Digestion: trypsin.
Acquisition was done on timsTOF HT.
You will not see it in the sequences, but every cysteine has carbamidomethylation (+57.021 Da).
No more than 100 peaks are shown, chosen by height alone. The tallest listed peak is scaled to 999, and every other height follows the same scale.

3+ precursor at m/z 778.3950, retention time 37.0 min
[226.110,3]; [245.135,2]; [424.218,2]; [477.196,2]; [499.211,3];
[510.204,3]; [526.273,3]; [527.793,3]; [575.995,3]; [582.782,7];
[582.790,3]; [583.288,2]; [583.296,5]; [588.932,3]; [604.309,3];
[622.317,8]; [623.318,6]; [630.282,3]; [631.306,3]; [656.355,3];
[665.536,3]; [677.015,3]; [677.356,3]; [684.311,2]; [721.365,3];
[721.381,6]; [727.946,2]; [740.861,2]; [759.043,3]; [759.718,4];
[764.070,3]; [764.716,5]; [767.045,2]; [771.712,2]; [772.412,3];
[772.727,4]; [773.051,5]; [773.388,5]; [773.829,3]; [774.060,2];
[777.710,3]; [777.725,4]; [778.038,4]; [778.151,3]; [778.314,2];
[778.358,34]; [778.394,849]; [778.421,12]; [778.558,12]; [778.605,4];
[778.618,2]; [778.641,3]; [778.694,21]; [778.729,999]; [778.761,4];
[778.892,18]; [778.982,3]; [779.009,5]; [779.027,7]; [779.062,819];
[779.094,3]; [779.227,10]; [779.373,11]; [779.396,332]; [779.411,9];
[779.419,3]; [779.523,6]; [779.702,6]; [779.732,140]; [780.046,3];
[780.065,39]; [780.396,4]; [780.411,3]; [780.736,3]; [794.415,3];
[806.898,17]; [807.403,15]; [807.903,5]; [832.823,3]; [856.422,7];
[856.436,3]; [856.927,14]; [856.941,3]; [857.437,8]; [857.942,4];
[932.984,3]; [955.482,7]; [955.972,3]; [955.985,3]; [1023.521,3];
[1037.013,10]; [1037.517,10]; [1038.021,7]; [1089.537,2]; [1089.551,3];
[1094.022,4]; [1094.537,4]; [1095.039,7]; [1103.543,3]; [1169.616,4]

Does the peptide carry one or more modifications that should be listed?
No reportable modification.

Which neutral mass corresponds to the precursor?
The neutral mass is 2332.163 Da, from (m/z − 1.00728) × 3.

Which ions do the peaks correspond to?
424.218 y3+, 622.317 y5+, 721.381 y6+, 582.790 y10++, 527.793 b10++, 1169.616 b11+, 806.898 b15++, 856.436 b16++, 955.482 b18++, 1037.013 b19++, 1094.022 b20++, 604.309 y5-H2O+, 631.306 y11-H2O++, 740.861 b14-NH3++, 772.727 p-NH3+++, 778.394 p+++, 583.288 y10++ iso1, 623.318 y5+ iso1, 807.403 b15++ iso1, 807.903 b15++ iso2, 856.941 b16++ iso1, 955.985 b18++ iso1, 1037.517 b19++ iso1, 1038.021 b19++ iso2

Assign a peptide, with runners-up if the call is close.
* RPTDVVVSISDDRGDVPTYNK (confident)

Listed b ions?
b10, b11, b15, b16, b18, b19 and b20.

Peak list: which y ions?
y3, y5, y6 and y10.